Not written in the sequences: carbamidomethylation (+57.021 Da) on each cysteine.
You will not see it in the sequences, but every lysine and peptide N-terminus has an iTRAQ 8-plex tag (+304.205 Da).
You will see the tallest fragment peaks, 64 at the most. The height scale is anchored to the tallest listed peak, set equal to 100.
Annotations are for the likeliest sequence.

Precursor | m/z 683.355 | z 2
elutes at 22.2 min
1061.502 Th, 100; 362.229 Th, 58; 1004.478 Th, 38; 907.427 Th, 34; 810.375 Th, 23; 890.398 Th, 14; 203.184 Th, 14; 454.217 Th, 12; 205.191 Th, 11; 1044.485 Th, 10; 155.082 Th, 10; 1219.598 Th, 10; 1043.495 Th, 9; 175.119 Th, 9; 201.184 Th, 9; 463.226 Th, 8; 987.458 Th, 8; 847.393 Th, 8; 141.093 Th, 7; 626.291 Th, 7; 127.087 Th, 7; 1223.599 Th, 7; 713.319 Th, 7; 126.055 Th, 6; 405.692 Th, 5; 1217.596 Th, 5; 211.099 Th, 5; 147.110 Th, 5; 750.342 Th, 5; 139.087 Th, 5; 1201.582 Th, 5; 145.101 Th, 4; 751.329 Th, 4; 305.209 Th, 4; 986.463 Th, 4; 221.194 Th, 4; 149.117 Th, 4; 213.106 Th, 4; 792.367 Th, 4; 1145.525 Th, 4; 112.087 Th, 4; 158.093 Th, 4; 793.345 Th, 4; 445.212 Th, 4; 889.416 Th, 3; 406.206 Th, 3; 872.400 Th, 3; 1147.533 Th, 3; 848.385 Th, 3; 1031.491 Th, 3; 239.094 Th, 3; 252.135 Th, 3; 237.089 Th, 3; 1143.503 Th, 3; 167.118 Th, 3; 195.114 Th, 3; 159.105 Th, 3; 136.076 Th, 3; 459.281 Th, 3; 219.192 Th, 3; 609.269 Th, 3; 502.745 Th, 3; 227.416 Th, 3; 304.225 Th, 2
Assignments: [(112.087, "imm(R-NH3)"), (136.076, "imm(Y)"), (158.093, "y1-NH3"), (167.118, "int PP-CO"), (175.119, "y1"), (195.114, "int PP"), (362.229, "b1"), (405.692, "y8++"), (406.206, "y4"), (445.212, "y5-H2O"), (454.217, "y9++"), (459.281, "b2"), (463.226, "y5"), (502.745, "y10++"), (609.269, "y6-NH3"), (626.291, "y6"), (713.319, "y7"), (792.367, "y8-H2O"), (793.345, "y8-NH3"), (810.375, "y8"), (889.416, "y9-H2O"), (890.398, "y9-NH3"), (907.427, "y9"), (986.463, "y10-H2O"), (987.458, "y10-NH3"), (1004.478, "y10")]
Peptide call: GPPPSYGGSSR 0.99
Modifications: only the fixed ones
Calculated monoisotopic mass: 1364.6991 Da
Explained intensity: 47%
Cleavages seen: 8 of 10
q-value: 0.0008
From protein: RNA binding motif protein X-linked (RBMX, A0A452EHT0)
Position in protein: 303-313
Taxon: Capra hircus

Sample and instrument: Sample species: Capra hircus. Conditions of this sample: strain: Anhui white goat; material: ovary; itraq mix: prepubertal and pubertal ovaries. The digesting enzyme was trypsin. Run on Q Exactive HF.